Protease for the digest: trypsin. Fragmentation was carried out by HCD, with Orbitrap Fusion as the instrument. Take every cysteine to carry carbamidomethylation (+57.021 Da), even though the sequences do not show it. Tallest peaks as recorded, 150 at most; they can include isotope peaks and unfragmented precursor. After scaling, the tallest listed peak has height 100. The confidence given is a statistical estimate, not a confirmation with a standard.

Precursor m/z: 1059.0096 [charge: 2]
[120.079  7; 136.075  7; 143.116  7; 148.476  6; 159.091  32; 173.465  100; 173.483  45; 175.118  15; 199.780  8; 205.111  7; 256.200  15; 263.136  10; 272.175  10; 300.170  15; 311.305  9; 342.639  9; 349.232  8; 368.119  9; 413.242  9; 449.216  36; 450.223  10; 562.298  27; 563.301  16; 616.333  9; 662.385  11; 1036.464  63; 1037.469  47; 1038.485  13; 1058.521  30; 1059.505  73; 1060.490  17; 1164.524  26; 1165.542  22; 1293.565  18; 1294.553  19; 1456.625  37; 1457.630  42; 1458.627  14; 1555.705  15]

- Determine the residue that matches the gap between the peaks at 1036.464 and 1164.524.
  The distance between the peaks is 128.060, which fits the residue mass of glutamine (Q), 128.059.

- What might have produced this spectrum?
    YVWLVYEQPSSISCTER (99%)

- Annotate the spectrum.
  {"1036.464": "y9", "1037.469": "y9+i", "1457.630": "y12+i", "1456.625": "y12", "449.216": "b3", "159.091": "imm. W", "562.298": "b4", "1164.524": "y10", "1293.565": "y11", "563.301": "b4+i", "1555.705": "y13", "300.170": "internal WL", "175.118": "y1", "1458.627": "y12+2i", "263.136": "b2", "272.175": "internal WL-28", "450.223": "b3+i", "136.075": "imm. Y"}

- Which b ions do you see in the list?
  b2, b3 and b4.

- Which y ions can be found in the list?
  y1, y9, y10, y11, y12 and y13.

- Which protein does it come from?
  Phosphatidylethanolamine-binding 1 (ROHU_017476, A0A498NG47), residues 120 to 136.

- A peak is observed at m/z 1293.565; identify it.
  What appears at m/z 1293.565 is y11, namely the last 11 residues (EQPSSISCTER), charge 1+.